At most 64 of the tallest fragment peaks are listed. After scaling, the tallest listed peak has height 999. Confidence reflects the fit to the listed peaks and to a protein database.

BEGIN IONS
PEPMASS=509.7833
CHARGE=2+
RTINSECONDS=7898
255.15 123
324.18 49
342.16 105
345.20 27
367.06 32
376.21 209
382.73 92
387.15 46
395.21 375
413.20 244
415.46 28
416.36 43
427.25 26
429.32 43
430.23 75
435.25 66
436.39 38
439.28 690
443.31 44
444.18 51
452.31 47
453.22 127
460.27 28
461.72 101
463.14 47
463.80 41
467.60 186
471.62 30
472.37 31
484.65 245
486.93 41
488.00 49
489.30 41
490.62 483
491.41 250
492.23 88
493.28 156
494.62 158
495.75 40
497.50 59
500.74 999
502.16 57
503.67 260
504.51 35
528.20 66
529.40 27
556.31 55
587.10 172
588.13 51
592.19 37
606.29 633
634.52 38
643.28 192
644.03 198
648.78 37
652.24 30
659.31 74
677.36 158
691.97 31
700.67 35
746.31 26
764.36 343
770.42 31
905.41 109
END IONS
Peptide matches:
1) (+42.01)-VLSADDK(+229.16) (prob. 99%)
Intensity explained: 53%; Backbone bonds with an ion: 6 of 6; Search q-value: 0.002; Neutral mass: 1017.552 Da
Matched peaks:
- 376.21: y(1)+
- 606.29: y(3)+
- 677.36: y(4)+
- 764.36: y(5)+
- 382.73: y(5)++
- 439.28: y(6)++
- 255.15: b(2)+
- 342.16: b(3)+
- 413.20: b(4)+
- 528.20: b(5)+
- 643.28: b(6)+
- 659.31: y(4)-H2O+
- 746.31: y(5)-H2O+
- 324.18: b(3)-H2O+
- 395.21: b(4)-H2O+
- 500.74: prec-H2O++
- 529.40: b(5)+ isotope

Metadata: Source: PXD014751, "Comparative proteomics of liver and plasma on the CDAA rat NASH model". Species of origin: Rattus norvegicus. The sample: strain: Han Wistar (RjHan:WI); time: 12 weeks on diet; diet: CDAA and CSAA animals mixed in one TMT plex. Cleaved with trypsin. Recorded with CID fragmentation (instrument: Orbitrap Fusion Lumos). MS2 resolution: low (0.5 m/z tolerance).